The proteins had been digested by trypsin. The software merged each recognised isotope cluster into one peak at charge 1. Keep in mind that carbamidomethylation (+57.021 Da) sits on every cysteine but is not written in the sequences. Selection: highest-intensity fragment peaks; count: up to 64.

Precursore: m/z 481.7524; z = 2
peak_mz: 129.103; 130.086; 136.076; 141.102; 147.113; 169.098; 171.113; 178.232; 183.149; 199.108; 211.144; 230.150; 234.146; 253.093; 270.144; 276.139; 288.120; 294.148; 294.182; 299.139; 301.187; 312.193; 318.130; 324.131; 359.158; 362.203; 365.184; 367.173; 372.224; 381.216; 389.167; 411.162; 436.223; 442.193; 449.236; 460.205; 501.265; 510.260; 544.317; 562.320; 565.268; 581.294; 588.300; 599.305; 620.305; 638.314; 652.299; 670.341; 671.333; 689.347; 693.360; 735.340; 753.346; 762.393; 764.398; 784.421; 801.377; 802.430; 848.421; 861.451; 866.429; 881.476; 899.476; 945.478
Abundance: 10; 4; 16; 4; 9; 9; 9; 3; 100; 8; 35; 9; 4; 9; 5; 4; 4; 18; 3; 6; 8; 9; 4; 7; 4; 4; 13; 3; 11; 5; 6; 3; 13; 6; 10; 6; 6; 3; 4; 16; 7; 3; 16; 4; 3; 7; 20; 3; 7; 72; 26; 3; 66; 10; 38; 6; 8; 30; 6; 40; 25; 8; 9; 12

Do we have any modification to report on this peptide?
No.

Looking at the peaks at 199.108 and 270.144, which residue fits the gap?
Gap of 71.036 observed, consistent with residue mass 71.037 for alanine (A).

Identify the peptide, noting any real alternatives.
TPAMLSAGSK (very strong, 99%)

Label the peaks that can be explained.
147.11 y1 | 234.15 y2 | 362.20 y4 | 449.24 y5 | 562.32 y6 | 693.36 y7 | 764.40 y8 | 861.45 y9 | 199.11 b2 | 270.14 b3 | 129.10 y1-H2O | 130.09 y1-NH3 | 171.11 a2

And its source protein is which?
Transcription initiation factor TFIID subunit 8 (LOC126910789, A0A2H1VJ30, Spodoptera frugiperda), residues 112 to 121; it is shared, with other genes numbering 2.

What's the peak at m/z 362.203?
Ion: y4. m/z: 362.203. Corresponds to the last 4 residues (AGSK), charge 1+.